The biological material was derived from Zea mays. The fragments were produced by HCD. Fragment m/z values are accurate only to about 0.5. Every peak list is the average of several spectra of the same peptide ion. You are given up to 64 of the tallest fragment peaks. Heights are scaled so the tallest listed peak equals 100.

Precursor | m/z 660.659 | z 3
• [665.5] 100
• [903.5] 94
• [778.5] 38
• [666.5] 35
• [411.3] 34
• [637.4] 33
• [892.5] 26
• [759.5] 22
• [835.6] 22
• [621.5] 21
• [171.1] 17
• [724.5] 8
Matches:
1. HIDIWINNAGSNAYTYK: 90%
PTMs: none; Order not shown by the fragments: H1-W5, N8-A9, G10-S11, N12-Y14, T15-K17
Annotated peaks: 411.3 y3; 637.4 a5; 665.5 b5; 666.5 b5 isotope; 759.5 y6; 778.5 b6; 892.5 b7; 903.5 y8